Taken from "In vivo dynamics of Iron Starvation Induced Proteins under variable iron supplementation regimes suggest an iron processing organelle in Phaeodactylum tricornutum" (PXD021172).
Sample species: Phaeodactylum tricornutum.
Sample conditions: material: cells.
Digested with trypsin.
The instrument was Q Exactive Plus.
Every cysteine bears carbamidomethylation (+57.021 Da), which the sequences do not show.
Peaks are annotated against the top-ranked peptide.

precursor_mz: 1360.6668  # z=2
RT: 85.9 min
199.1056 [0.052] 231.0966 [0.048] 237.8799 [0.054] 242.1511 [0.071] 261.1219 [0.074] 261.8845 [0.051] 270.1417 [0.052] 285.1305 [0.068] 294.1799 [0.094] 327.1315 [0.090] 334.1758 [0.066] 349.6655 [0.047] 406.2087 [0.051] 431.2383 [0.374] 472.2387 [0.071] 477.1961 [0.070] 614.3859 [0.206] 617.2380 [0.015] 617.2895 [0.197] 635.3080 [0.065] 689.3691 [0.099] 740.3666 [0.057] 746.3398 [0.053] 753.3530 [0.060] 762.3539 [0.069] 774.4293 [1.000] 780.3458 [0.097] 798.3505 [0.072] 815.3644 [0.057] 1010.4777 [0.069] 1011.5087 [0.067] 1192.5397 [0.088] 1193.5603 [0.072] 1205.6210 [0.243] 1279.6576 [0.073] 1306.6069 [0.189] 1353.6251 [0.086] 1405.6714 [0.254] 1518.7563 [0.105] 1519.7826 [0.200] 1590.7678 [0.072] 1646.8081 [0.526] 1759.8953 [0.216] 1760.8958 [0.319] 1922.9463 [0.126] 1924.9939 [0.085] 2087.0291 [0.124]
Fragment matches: y2 (294.1799), y3 (431.2383), y6 (774.4293), y11 (1306.6069), y12 (1405.6714), y13 (1518.7563), y15 (1646.8081), y16 (1759.8953), y17 (1922.9463), b5 (472.2387), b6 (635.3080), b6-H2O (617.2895), b7-H2O (780.3458), internal TE (231.0966), internal LGA (242.1511), internal YY (327.1315), internal GLY (334.1758), y16 M+1 (1760.8958)
Putative peptide: ATEGLYYYLGAIVNSSEDPFVHFK
Match probability: 0.99
Modified residues: none; Monoisotopic mass: 2719.3170 Da; Precursor error: +0.8 ppm; Backbone bonds with an ion: 11 of 23; Protein: Clathrin heavy chain (CHC, B7G4Y3); Protein's organism: Phaeodactylum tricornutum; Precursor neutral mass: 2719.319 Da; Order not fixed by the main ion series: A1-L5, G10-A11, N14-D18, P19-V21, F23-K24